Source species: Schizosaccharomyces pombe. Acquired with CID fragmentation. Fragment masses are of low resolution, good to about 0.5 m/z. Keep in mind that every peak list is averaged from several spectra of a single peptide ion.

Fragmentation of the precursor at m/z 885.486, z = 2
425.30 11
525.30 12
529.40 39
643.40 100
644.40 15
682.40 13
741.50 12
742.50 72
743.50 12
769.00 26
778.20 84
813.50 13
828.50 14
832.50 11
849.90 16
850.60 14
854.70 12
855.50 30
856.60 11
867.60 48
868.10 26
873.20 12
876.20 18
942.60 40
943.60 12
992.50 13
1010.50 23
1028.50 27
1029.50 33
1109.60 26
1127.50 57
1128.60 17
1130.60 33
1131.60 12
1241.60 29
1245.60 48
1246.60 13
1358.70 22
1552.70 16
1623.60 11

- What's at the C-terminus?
  That is lysine (K).

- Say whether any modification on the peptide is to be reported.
  Modifications to report: none.

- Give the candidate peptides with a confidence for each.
  SGAPVLDTSSLVNPTLAK (confidence 99%)

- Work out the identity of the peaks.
  525.30 [b6], 529.40 [y5], 643.40 [y6], 644.40 [y6 M+1], 741.50 [b8], 742.50 [y7], 743.50 [y7 M+1], 769.00 [y15-H2O++], 778.20 [y15++], 813.50 [y16++], 828.50 [b9], 855.50 [y8], 856.60 [y8 M+1], 876.20 [parent-H2O++], 942.60 [y9], 943.60 [y9 M+1], 1010.50 [b11-H2O], 1028.50 [b11], 1029.50 [y10], 1109.60 [b12-H2O], 1127.50 [b12], 1128.60 [b12 M+1], 1130.60 [y11], 1131.60 [y11 M+1], 1241.60 [b13], 1245.60 [y12], 1246.60 [y12 M+1], 1358.70 [y13], 1552.70 [b16], 1623.60 [b17]